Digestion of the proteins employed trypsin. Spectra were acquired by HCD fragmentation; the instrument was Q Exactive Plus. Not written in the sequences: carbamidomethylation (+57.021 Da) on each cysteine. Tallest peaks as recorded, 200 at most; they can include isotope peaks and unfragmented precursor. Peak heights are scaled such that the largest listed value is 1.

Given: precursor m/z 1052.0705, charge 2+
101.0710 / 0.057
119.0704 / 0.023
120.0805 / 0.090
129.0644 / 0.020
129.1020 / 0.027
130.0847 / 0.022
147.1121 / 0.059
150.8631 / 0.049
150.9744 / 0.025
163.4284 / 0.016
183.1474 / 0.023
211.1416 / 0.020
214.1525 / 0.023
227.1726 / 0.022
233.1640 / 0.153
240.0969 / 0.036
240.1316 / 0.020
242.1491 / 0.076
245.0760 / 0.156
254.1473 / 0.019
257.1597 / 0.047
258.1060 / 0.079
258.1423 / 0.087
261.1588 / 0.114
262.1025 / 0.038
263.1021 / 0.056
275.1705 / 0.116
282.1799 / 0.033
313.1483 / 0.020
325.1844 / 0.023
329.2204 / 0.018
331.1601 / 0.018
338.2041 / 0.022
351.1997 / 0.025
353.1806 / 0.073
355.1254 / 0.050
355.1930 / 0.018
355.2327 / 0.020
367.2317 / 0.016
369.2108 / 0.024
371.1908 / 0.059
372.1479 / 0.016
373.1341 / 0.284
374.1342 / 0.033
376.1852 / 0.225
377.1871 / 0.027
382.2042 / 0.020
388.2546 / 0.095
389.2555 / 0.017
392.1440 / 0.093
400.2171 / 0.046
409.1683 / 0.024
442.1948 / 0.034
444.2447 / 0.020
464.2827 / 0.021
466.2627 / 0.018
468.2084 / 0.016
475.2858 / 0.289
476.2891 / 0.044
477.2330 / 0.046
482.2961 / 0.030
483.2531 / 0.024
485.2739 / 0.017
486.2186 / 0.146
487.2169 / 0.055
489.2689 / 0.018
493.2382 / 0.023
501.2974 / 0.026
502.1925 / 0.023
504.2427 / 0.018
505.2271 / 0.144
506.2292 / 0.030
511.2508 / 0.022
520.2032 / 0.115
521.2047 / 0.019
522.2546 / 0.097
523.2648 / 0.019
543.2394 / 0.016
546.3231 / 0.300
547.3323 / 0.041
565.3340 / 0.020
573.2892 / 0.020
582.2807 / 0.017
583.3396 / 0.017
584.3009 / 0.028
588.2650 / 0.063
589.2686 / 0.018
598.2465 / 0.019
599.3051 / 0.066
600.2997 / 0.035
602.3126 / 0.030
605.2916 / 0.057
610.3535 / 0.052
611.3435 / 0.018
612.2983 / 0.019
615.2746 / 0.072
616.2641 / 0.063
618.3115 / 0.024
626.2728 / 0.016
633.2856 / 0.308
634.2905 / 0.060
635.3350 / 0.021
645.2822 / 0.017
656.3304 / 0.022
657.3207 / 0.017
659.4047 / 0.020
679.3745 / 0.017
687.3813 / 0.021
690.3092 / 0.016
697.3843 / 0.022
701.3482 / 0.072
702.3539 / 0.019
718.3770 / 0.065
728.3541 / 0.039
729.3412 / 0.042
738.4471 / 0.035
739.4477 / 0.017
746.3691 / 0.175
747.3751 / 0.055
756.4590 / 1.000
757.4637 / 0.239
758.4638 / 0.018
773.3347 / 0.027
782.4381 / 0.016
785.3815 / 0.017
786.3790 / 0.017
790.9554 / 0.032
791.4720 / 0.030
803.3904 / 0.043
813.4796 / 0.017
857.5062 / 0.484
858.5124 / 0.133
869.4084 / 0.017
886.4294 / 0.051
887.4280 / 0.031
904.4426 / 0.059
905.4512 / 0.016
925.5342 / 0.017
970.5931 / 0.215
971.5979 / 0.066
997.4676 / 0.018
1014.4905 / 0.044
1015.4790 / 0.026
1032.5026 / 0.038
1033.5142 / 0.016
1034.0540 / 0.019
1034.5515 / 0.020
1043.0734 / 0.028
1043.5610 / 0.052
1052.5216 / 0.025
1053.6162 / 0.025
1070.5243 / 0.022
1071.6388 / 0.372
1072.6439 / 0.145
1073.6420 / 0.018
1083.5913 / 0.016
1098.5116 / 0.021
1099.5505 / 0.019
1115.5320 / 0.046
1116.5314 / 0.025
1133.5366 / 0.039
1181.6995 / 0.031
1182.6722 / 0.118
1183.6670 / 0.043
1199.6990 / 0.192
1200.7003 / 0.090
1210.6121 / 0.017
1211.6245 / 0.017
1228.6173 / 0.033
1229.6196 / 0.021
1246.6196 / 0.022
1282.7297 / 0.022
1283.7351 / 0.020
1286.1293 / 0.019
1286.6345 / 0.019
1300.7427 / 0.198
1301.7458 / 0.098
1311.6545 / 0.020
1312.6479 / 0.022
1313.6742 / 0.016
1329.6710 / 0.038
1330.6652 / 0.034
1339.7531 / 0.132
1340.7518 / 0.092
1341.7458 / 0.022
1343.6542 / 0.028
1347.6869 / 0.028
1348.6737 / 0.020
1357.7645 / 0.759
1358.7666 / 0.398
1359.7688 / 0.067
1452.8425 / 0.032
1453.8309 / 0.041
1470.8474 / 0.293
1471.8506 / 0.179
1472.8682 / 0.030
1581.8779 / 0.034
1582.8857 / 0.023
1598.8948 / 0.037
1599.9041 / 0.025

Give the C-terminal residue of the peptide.
Lysine, symbol K.

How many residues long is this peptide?
19 residues in total.

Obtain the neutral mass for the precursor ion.
It comes to 2102.126 Da, via (m/z − 1.00728) × 2.

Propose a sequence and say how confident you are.
  LFDEQLGTQTLTPIASLQK (99%)

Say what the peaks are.
147.1121 is y1+, 275.1705 is y2+, 388.2546 is y3+, 475.2858 is y4+, 546.3231 is y5+, 659.4047 is y6+, 756.4590 is y7+, 857.5062 is y8+, 970.5931 is y9+, 1071.6388 is y10+, 1199.6990 is y11+, 1300.7427 is y12+, 1357.7645 is y13+, 1470.8474 is y14+, 1598.8948 is y15+, 261.1588 is b2+, 376.1852 is b3+, 505.2271 is b4+, 633.2856 is b5+, 746.3691 is b6+, 803.3904 is b7+, 904.4426 is b8+, 1032.5026 is b9+, 1133.5366 is b10+, 1246.6196 is b11+, 129.1020 is y1-H2O+, 130.0847 is y1-NH3+, 257.1597 is y2-H2O+, 258.1423 is y2-NH3+, 738.4471 is y7-H2O+, 1182.6722 is y11-NH3+, 1282.7297 is y12-H2O+, 1339.7531 is y13-H2O+, 1452.8425 is y14-H2O+, 1453.8309 is y14-NH3+, 1581.8779 is y15-NH3+, 790.9554 is y15-H2O++, 615.2746 is b5-H2O+, 616.2641 is b5-NH3+, 728.3541 is b6-H2O+, 729.3412 is b6-NH3+, 785.3815 is b7-H2O+, 886.4294 is b8-H2O+, 1014.4905 is b9-H2O+, 1015.4790 is b9-NH3+, 1115.5320 is b10-H2O+, 1228.6173 is b11-H2O+, 1329.6710 is b12-H2O+, 233.1640 is a2+, 477.2330 is a4+, 605.2916 is a5+, 718.3770 is a6+, 1043.5610 is parent-NH3++, 183.1474 is internal-PI-CO, 211.1416 is internal-PI, 214.1525 is internal-QL-CO, 240.0969 is internal-EQ-H2O, 242.1491 is internal-QL, 245.0760 is internal-DE, 258.1060 is internal-EQ, 263.1021 is internal-FD, 282.1799 is internal-PIA, 313.1483 is internal-TQT-H2O, 331.1601 is internal-TQT, 353.1806 is internal-EQL-H2O, 355.1254 is internal-DEQ-H2O, 369.2108 is internal-PIAS, 371.1908 is internal-EQL, 373.1341 is internal-DEQ, 374.1342 is internal-FDE-H2O, 392.1440 is internal-FDE, 400.2171 is internal-QLGT, 444.2447 is internal-TQTL, 482.2961 is internal-PIASL, 486.2186 is internal-DEQL, 520.2032 is internal-FDEQ, 610.3535 is internal-PIASLQ, 101.0710 is imm(Q), 120.0805 is imm(F), 377.1871 is b3+ 13C, 389.2555 is y3+ 13C, 476.2891 is y4+ 13C, 506.2292 is b4+ 13C, 521.2047 is internal-FDEQ 13C, 634.2905 is b5+ 13C, 739.4477 is y7-H2O+ 13C, 747.3751 is b6+ 13C, 757.4637 is y7+ 13C, 758.4638 is y7+ 13C2, 786.3790 is b7-H2O+ 13C, 858.5124 is y8+ 13C, 887.4280 is b8-H2O+ 13C, 905.4512 is b8+ 13C, 971.5979 is y9+ 13C, 1033.5142 is b9+ 13C, 1072.6439 is y10+ 13C, 1073.6420 is y10+ 13C2, 1116.5314 is b10-H2O+ 13C, 1183.6670 is y11-NH3+ 13C, 1200.7003 is y11+ 13C, 1229.6196 is b11-H2O+ 13C, 1283.7351 is y12-H2O+ 13C, 1301.7458 is y12+ 13C, 1330.6652 is b12-H2O+ 13C, 1340.7518 is y13-H2O+ 13C, 1341.7458 is y13-H2O+ 13C2, 1358.7666 is y13+ 13C, 1359.7688 is y13+ 13C2, 1471.8506 is y14+ 13C, 1582.8857 is y15-NH3+ 13C, 1599.9041 is y15+ 13C

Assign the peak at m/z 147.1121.
It is y1+ at m/z 147.1121: the last residue (K), charge 1+.